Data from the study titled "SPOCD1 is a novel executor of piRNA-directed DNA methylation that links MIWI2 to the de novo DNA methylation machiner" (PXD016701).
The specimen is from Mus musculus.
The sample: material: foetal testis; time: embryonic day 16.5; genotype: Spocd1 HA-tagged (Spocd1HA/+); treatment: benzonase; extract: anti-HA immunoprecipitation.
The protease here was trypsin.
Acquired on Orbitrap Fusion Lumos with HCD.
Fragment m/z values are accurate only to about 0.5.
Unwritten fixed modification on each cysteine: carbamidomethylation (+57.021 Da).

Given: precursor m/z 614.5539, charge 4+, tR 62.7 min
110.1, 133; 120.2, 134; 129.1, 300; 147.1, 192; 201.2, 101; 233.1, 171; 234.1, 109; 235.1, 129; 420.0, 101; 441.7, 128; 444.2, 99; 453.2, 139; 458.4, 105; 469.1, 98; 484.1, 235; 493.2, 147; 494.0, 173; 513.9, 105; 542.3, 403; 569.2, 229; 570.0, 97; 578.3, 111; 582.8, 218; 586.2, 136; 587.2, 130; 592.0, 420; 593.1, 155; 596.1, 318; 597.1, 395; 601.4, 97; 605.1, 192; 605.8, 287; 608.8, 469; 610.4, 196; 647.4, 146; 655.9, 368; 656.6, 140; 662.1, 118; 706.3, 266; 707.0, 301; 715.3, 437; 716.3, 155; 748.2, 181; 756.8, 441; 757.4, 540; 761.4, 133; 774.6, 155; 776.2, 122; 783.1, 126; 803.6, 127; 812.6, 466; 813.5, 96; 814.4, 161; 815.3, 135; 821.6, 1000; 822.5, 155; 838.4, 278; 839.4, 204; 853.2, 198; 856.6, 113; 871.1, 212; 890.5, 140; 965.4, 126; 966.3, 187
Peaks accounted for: 129.1 b2, 513.9 b10-H2O++, 592.0 y9++, 610.4 p-H2O++++, 655.9 y10++, 706.3 y11++, 715.3 b7, 716.3 b7 13C, 756.8 y12++, 814.4 b8, 821.6 y13++, 871.1 y14++
ID: GAEKTEVVETTQVYTEEETRR, near certain
Modifications: none
Intensity explained: 30%
Bond coverage: 7 of 20
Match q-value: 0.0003
Protein match: Plectin (Plec, Q9QXS1)
Position in protein: 3689-3709
Stretches of unproven order: G1-A2, E3-V7, V13-R21